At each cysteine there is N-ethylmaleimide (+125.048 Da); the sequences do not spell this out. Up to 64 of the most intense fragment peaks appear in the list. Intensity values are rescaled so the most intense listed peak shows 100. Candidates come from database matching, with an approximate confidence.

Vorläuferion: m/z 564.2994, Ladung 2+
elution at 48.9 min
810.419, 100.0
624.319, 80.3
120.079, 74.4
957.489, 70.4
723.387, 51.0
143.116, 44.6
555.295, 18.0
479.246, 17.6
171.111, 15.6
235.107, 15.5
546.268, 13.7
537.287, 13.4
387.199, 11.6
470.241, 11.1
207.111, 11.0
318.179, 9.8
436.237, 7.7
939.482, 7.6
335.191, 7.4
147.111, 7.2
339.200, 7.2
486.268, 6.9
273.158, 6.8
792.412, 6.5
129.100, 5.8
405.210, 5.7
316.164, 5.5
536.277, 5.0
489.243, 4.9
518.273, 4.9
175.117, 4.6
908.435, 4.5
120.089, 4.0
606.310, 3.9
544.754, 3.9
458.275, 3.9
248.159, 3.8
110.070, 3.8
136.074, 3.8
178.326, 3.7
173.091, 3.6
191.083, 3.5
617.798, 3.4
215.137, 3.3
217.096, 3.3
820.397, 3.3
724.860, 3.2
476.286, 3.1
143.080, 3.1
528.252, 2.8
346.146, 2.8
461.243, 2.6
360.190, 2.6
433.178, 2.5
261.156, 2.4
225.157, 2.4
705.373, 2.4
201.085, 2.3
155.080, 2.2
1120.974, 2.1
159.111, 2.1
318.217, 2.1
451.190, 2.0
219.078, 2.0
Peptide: GLFSVSTTSTK - firm
PTMs: none; Chemical formula: C49H82N12O18; Monoisotopic mass: 1126.5870 Da; Precursor mass error: -2.4 ppm; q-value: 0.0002; Neutral mass: 1126.584 Da; Stretches of unproven order: G1-L2
What each peak is:
m/z 120.079: imm(F)
m/z 129.100: y1-18
m/z 143.116: a2
m/z 147.111: y1
m/z 171.111: b2
m/z 207.111: int(FS-28)
m/z 217.096: int(FS-18)
m/z 235.107: int(FS)
m/z 248.159: y2
m/z 261.156: int(LF)
m/z 318.179: b3
m/z 335.191: y3
m/z 387.199: b4-18
m/z 405.210: b4
m/z 436.237: y4
m/z 470.241: y9-18(2+)
m/z 479.246: y9(2+)
m/z 486.268: b5-18
m/z 537.287: y5
m/z 555.295: precursor-18(2+)
m/z 606.310: y6-18
m/z 624.319: y6
m/z 705.373: y7-18
m/z 723.387: y7
m/z 792.412: y8-18
m/z 810.419: y8
m/z 939.482: y9-18
m/z 957.489: y9

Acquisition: Species in the dataset: Yarrowia lipolytica and Rhodotorula toruloides. Recorded for this sample: strain: IFO0880; material: cells; method: label-free data-dependent acquisition, Orbitrap Fusion Lumos. Digestion: trypsin. Fragmentation used: HCD.